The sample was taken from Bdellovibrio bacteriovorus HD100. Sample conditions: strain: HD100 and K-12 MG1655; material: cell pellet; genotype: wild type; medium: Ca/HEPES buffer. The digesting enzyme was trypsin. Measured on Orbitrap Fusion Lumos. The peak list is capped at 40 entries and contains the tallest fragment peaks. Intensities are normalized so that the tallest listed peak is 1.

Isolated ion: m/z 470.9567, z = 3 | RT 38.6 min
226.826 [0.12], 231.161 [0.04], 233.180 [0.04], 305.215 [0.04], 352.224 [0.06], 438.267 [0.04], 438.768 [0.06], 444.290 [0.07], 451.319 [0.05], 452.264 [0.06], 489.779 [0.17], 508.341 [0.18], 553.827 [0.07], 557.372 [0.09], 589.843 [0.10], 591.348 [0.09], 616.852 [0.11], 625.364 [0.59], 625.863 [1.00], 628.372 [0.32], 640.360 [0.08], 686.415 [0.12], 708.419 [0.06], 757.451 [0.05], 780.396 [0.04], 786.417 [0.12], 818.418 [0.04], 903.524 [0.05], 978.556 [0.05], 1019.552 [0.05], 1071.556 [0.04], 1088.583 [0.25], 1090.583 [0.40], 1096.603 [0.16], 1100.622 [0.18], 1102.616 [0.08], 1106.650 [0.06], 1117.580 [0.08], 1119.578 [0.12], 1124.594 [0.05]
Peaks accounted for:
y1 +K(tmtpro) 451.319
y2 +G 508.341
y4 +AE 708.419
b1²⁺ +(tmtpro)-R 231.161
b3²⁺ +LE 352.224
b5 +AE 903.524
b5²⁺ 452.264
b2-NH3 557.372
b3-NH3 686.415
b4-NH3 757.451
whole tag 305.215
Best candidate: (tmtpro)-RLEAEGK(tmtpro)
Confidence in the match: 0.90
Alternatives: nothing close
Modified residues: a TMTpro tag on the N-terminus and a TMTpro tag on K7 | Theoretical neutral mass: 1409.8488 Da | Mass error: -0.3 ppm | Bonds covered: 4 of 6 | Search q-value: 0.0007 | Measured neutral mass: 1409.848 Da